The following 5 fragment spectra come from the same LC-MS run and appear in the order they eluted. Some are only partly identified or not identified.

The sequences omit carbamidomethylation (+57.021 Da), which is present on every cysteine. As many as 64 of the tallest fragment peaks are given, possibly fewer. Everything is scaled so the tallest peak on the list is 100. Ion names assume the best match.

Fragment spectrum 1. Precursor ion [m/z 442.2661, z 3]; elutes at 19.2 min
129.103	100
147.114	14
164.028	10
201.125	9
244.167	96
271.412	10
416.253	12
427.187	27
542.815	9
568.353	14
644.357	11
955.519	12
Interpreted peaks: y1-H2O+ (129.103); y1+ (147.114); y2+ (244.167); y4+ (416.253); internal-PDVD (427.187); y9+ (955.519)
Sequences that fit: {"LKKPDVDITAPK": "90%"}

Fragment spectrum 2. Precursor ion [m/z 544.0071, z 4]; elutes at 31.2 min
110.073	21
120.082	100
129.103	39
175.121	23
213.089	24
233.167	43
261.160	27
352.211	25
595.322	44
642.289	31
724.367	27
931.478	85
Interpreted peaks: immonium H (110.073); immonium F (120.082); y1+ (175.121); y5+ (595.322); b6+ (642.289); y6+ (724.367)
Sequences that fit: {"GDRSPEPGQTWTHEVFSSR": "60%"}

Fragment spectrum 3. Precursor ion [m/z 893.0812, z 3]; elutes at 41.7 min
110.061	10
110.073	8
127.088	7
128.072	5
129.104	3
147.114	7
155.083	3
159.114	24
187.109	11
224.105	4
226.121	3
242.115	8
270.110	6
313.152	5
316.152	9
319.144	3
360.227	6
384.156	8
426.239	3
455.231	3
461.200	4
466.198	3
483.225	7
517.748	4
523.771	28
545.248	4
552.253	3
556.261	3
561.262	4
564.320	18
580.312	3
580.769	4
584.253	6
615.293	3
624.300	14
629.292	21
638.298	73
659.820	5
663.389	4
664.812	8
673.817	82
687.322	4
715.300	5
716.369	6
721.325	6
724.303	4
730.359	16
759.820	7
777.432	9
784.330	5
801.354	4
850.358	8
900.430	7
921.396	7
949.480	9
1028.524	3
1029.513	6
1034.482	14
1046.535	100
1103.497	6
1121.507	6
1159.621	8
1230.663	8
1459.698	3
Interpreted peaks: no ion series assigned
Sequences that fit: no reliable match

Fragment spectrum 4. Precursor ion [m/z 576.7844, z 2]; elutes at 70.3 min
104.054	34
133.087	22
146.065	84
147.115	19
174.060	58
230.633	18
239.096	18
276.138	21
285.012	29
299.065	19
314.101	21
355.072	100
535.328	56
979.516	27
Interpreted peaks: immonium M (104.054); a1+ (146.065); y1+ (147.115); b1+ (174.060); y4+ (535.328); y8+ (979.516)
Sequences that fit: {"[+42.0106]-MDDTLFQLK": "40%"}

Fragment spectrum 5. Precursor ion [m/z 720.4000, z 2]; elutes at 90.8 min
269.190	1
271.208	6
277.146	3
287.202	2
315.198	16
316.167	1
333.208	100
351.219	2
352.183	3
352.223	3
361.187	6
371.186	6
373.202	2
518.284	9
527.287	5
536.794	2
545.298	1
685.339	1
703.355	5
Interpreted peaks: no ion series assigned
Sequences that fit: no peptide assigned

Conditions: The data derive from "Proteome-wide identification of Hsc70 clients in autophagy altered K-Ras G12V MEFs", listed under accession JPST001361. The biological material was derived from Mus musculus. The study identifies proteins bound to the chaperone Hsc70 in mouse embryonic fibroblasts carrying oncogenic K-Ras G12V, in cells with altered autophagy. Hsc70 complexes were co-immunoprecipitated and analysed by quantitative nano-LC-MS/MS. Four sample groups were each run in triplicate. The sample: strain: mouse embryonic fibroblasts, K-Ras G12V; material: cells; extract: Hsc70 co-immunoprecipitation. Proteolysis: trypsin. Measurements were performed with Q Exactive as the instrument.